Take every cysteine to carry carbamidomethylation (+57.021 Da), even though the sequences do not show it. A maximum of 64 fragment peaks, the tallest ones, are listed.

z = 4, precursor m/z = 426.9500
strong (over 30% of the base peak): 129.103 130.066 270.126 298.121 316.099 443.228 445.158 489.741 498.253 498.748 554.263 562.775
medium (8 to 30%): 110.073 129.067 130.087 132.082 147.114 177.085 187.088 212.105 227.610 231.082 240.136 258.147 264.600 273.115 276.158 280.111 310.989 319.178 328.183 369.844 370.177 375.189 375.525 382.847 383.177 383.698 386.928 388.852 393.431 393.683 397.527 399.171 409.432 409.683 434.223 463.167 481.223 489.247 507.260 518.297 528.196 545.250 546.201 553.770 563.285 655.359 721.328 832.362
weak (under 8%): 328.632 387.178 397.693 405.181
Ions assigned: 147.114 = y1 +K; 276.158 = y2 +E; 518.297 = y4 +NK; 655.359 = y5 +H; 328.183 = y5++; 443.228 = y7++ +TE; 507.260 = y8++ +Q; 463.167 = b3 +EWM[Oxidation]; 129.103 = y1-H2O; 130.087 = y1-NH3; 258.147 = y2-H2O; 319.178 = y5-H2O++; 383.698 = y6-H2O++; 434.223 = y7-H2O++; 498.253 = y8-H2O++; 498.748 = y8-NH3++; 562.775 = y9-NH3++; 298.121 = b2-H2O; 399.171 = b3-CH4SO; 445.158 = b3-H2O; 546.201 = b4-H2O; 110.073 = immonium H
Leading candidate: EWM[Oxidation]TQQTEHNKEK - confident, 99%
PTMs: oxidation on M3 | Elemental formula: C71H109N21O26S | Calculated mass: 1703.7573 Da | Error: +7.9 ppm | Source protein: ATP-dependent RNA helicase SUPV3L1, mitochondrial (SUPV3L1, Q8IYB8) | Protein positions: 754-766 | Organism: Homo sapiens | Neutral mass: 1703.771 Da | Stretches of unproven order: E1-M3, T4-Q5, T7-E8, N10-K11

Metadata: Biological source: Homo sapiens. Digested with trypsin. Fragmentation was carried out by HCD.